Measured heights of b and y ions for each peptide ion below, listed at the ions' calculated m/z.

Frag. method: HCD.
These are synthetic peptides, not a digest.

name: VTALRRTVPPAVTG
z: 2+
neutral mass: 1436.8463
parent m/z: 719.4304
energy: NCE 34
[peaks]
177.087 / 30 "y_2+"
201.123 / 16 "b_2+"
276.155 / 6 "y_3+"
399.751 / 4 "b_7++"
444.245 / 8 "y_5+"
449.285 / 3 "b_8++"
497.811 / 6 "b_9++"
541.298 / 100 "y_6+"
546.338 / 12 "b_10++"
581.856 / 27 "b_11++"
583.854 / 4 "y_11++"
619.372 / 6 "y_12++"
631.391 / 20 "b_12++"
640.366 / 7 "y_7+"
669.896 / 7 "y_13++"
681.914 / 14 "b_13++"
897.563 / 18 "b_8+"
$$$$

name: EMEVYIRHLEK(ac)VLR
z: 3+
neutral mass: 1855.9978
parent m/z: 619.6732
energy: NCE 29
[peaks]
175.119 / 4 "y_1+"
261.090 / 9 "b_2+"
288.203 / 1 "y_2+"
387.271 / 1 "y_3+"
390.133 / 7 "b_3+"
400.255 / 2 "y_6++"
468.785 / 2 "y_7++"
546.835 / 15 "y_8++"
557.377 / 6 "y_4+"
586.300 / 1 "b_9++"
603.378 / 28 "y_9++"
684.909 / 91 "y_10++"
686.420 / 9 "y_5+"
734.443 / 57 "y_11++"
735.874 / 1 "b_11++"
798.965 / 100 "y_12++"
864.485 / 10 "y_13++"
936.562 / 3 "y_7+"
$$$$

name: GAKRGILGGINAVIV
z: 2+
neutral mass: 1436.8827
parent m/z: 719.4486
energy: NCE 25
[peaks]
231.170 / 8 "y_2+"
519.314 / 5 "b_11++"
554.833 / 37 "b_12++"
583.367 / 2 "b_6+"
604.367 / 100 "b_13++"
660.909 / 65 "b_14++"
696.452 / 5 "b_7+"
753.473 / 1 "b_8+"
923.578 / 4 "b_10+"
1037.621 / 1 "b_11+"
1108.659 / 3 "b_12+"
1207.727 / 7 "b_13+"
$$$$

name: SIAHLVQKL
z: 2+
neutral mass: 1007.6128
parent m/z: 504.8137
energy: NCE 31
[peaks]
132.102 / 24 "y_1+"
201.123 / 88 "b_2+"
260.197 / 96 "y_2+"
272.160 / 13 "b_3+"
369.237 / 48 "y_6++"
404.756 / 69 "y_7++"
409.219 / 60 "b_4+"
487.324 / 35 "y_4+"
522.303 / 76 "b_5+"
600.408 / 43 "y_5+"
621.372 / 100 "b_6+"
737.467 / 39 "y_6+"
749.430 / 82 "b_7+"
808.504 / 80 "y_7+"
$$$$

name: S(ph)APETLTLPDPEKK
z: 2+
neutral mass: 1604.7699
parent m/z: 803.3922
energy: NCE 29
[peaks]
147.113 / 6 "y_1+"
275.208 / 14 "y_2+"
501.303 / 73 "y_4+"
566.186 / 2 "b_5+"
571.327 / 3 "y_10++"
616.330 / 4 "y_5+"
684.374 / 100 "y_12++"
713.383 / 71 "y_6+"
719.893 / 12 "y_13++"
826.467 / 25 "y_7+"
927.515 / 51 "y_8+"
1040.599 / 22 "y_9+"
1141.646 / 29 "y_10+"
1270.689 / 21 "y_11+"
1367.742 / 5 "y_12+"
$$$$

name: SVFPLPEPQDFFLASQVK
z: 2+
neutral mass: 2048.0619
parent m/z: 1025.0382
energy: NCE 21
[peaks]
187.108 / 5 "b_2+"
334.176 / 10 "b_3+"
431.229 / 13 "b_4+"
461.272 / 3 "y_4+"
532.309 / 2 "y_5+"
544.313 / 18 "b_5+"
640.338 / 3 "y_11++"
645.393 / 2 "y_6+"
753.385 / 26 "y_13++"
770.408 / 6 "b_7+"
792.461 / 1 "y_7+"
858.454 / 100 "y_15++"
931.988 / 36 "y_16++"
939.530 / 2 "y_8+"
1279.668 / 11 "y_11+"
1505.763 / 30 "y_13+"
1618.848 / 1 "y_14+"
1715.900 / 5 "y_15+"
$$$$

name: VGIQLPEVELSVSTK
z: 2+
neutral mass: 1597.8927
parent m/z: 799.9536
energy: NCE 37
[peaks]
147.113 / 5 "y_1+"
157.097 / 5 "b_2+"
248.160 / 7 "y_2+"
270.181 / 26 "b_3+"
335.193 / 20 "y_3+"
398.240 / 33 "b_4+"
434.261 / 13 "y_4+"
511.324 / 7 "b_5+"
521.293 / 31 "y_5+"
544.795 / 8 "y_10++"
634.377 / 24 "y_6+"
763.420 / 16 "y_7+"
862.488 / 16 "y_8+"
991.531 / 9 "y_9+"
1088.583 / 100 "y_10+"
1201.667 / 13 "y_11+"
1329.726 / 3 "y_12+"
$$$$

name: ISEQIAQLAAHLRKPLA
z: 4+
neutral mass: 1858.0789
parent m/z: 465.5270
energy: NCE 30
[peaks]
201.123 / 14 "b_2+"
233.162 / 5 "y_6+++"
300.192 / 15 "y_3+"
326.207 / 3 "y_9+++"
330.166 / 7 "b_3+"
363.901 / 3 "y_10+++"
417.769 / 26 "y_7++"
428.287 / 3 "y_4+"
453.288 / 27 "y_8++"
458.225 / 63 "b_4+"
488.806 / 78 "y_9++"
545.348 / 100 "y_10++"
571.309 / 32 "b_5+"
584.388 / 12 "y_5+"
609.378 / 58 "y_11++"
642.346 / 9 "b_6+"
644.896 / 61 "y_12++"
697.472 / 18 "y_6+"
701.438 / 18 "y_13++"
765.467 / 11 "y_14++"
770.404 / 4 "b_7+"
834.531 / 12 "y_7+"
905.568 / 10 "y_8+"
976.605 / 12 "y_9+"
$$$$

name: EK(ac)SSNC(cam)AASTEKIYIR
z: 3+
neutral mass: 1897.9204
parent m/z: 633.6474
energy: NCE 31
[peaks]
175.119 / 12 "y_1+"
300.155 / 14 "b_2+"
387.187 / 8 "b_3+"
451.266 / 12 "y_3+"
505.287 / 11 "y_8++"
540.806 / 10 "y_9++"
564.350 / 16 "y_4+"
576.325 / 13 "y_10++"
656.340 / 31 "y_11++"
692.445 / 11 "y_5+"
713.361 / 15 "y_12++"
756.877 / 37 "y_13++"
800.393 / 100 "y_14++"
922.536 / 11 "y_7+"
1009.568 / 35 "y_8+"
1080.605 / 36 "y_9+"
1151.642 / 13 "y_10+"
$$$$

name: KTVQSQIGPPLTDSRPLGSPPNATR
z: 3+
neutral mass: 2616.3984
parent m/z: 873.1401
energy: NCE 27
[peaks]
626.841 / 83 "y_12++"
785.452 / 33 "b_7+"
888.474 / 50 "y_17++"
916.984 / 100 "y_18++"
973.526 / 33 "y_19++"
1081.072 / 33 "y_21++"
1145.101 / 17 "y_22++"
$$$$

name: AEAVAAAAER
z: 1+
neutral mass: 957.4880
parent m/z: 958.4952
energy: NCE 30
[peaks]
175.119 / 100 "y_1+"
201.087 / 12 "b_2+"
272.124 / 28 "b_3+"
304.162 / 6 "y_2+"
371.193 / 23 "b_4+"
442.230 / 33 "b_5+"
446.236 / 12 "y_4+"
513.267 / 55 "b_6+"
517.273 / 13 "y_5+"
584.304 / 30 "b_7+"
588.310 / 7 "y_6+"
655.341 / 14 "b_8+"
758.416 / 98 "y_8+"
784.384 / 9 "b_9+"
$$$$

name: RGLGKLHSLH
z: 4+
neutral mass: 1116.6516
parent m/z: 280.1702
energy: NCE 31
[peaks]
156.077 / 73 "y_1+"
214.130 / 100 "b_2+"
247.130 / 12 "y_4++"
269.161 / 13 "y_2+"
303.672 / 3 "y_5++"
327.214 / 8 "b_3+"
356.193 / 19 "y_3+"
384.235 / 5 "b_4+"
396.230 / 4 "y_7++"
493.252 / 11 "y_4+"
512.330 / 3 "b_5+"
606.336 / 4 "y_5+"
$$$$

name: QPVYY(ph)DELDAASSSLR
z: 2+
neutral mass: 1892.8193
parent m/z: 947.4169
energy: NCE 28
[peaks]
175.119 / 22 "y_1+"
288.203 / 7 "y_2+"
325.187 / 12 "b_3+"
375.235 / 9 "y_3+"
462.267 / 21 "y_4+"
549.299 / 53 "y_5+"
620.336 / 39 "y_6+"
691.373 / 71 "y_7+"
785.327 / 35 "y_13++"
806.400 / 89 "y_8+"
883.388 / 21 "y_15++"
919.484 / 69 "y_9+"
1048.527 / 48 "y_10+"
1163.554 / 100 "y_11+"
1406.583 / 60 "y_12+"
1569.647 / 33 "y_13+"
1668.715 / 19 "y_14+"
$$$$

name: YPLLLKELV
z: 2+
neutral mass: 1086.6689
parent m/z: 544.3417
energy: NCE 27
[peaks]
118.086 / 9 "y_1+"
231.170 / 9 "y_2+"
261.123 / 22 "b_2+"
374.207 / 14 "b_3+"
429.260 / 3 "b_7++"
462.810 / 100 "y_8++"
485.802 / 19 "b_8++"
487.292 / 13 "b_4+"
488.308 / 21 "y_4+"
600.376 / 7 "b_5+"
601.392 / 24 "y_5+"
714.476 / 30 "y_6+"
728.471 / 5 "b_6+"
827.560 / 30 "y_7+"
857.513 / 14 "b_7+"
924.613 / 15 "y_8+"
970.597 / 12 "b_8+"
$$$$